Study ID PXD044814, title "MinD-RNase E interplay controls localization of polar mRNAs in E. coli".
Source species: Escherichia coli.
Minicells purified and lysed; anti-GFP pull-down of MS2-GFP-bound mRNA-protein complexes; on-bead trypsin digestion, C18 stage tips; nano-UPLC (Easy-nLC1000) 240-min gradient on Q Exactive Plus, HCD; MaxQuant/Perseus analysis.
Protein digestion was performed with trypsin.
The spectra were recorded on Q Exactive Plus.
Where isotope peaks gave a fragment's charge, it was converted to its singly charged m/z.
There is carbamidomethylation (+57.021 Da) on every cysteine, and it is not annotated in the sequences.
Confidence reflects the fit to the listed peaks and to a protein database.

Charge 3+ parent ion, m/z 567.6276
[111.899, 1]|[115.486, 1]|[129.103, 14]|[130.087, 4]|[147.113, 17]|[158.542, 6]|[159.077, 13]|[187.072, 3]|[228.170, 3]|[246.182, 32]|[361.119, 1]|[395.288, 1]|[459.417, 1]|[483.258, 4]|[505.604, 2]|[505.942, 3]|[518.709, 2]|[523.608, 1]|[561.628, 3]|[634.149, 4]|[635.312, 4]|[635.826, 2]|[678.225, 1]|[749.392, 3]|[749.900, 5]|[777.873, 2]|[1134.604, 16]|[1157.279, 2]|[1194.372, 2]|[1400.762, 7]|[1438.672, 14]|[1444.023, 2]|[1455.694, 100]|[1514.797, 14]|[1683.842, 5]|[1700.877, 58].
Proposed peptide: DANGNKQQINRTDVK
Assignment confidence: fairly confident
Bonds covered: 4 of 14
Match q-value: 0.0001
Protein: Uncharacterized lipoprotein YgdI (ygdI, P65292)
Taxon: Escherichia coli
Neutral mass: 1699.861 Da
Peak identities: y1-18 at 129.103; y1-17 at 130.087; y1 at 147.113; a2 at 159.077; b2 at 187.072; y2-18 at 228.170; y2 at 246.182; y13^3 at 505.604; y13^3+i at 505.942; prec-18^3 at 561.628; y13-17^2 at 749.392; y13-17^2+i at 749.900; y12 at 1400.762; b13-17 at 1438.672; b13 at 1455.694; y13 at 1514.797; prec at 1700.877